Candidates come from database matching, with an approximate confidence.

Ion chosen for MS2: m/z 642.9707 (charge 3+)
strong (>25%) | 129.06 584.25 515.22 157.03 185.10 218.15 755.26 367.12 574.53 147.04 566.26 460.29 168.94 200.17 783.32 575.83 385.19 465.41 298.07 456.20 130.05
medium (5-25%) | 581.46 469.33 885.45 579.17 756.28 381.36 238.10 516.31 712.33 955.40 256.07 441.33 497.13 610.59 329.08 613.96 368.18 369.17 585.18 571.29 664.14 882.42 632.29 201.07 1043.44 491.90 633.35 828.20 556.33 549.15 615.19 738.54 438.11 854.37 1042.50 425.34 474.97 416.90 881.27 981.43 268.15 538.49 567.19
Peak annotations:
- 129.06: y1-H2O
- 147.04: y1
- 200.17: y2-H2O
- 218.15: y2
- 238.10: b3-H3PO4
- 329.08: y3-H2O
- 367.12: b4-H3PO4
- 438.11: b5-H3PO4
- 441.33: y8 2+
- 474.97: b10-H3PO4 2+
- 515.22: y5
- 516.31: y5 isotope
- 566.26: b6-H3PO4
- 567.19: b6-H3PO4 isotope
- 574.53: b12-H3PO4 2+
- 584.25: y6-H3PO4
- 585.18: y6-H3PO4 isotope
- 610.59: precursor-H3PO4 3+
- 632.29: y12 2+
- 664.14: b6 or y6-H2O
- 712.33: y7-H3PO4
- 755.26: b14 2+
- 881.27: y8
Sequence: S(+79.97)PAEAKSPVVAKS(+79.97)PAEAK
Probability correct: 0.65
Competing matches: SPAEAKS(+79.97)PVVAKS(+79.97)PAEAK (0.30)
Localization is not certain.
Protein match: Neurofilament heavy polypeptide (Nefh, P16884)
Location: 702-719
Measured neutral mass: 1925.890 Da

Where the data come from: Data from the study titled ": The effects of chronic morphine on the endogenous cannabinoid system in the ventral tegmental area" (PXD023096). The origin of the sample is Rattus norvegicus. Sample conditions: strain: Sprague Dawley; material: ventral tegmental area tissue; extract: RIPA lysate, SDS-PAGE in-gel trypsin digest. Source instrument: Orbitrap Fusion Lumos. Fragments were measured at unit resolution, so match them within 0.5 m/z.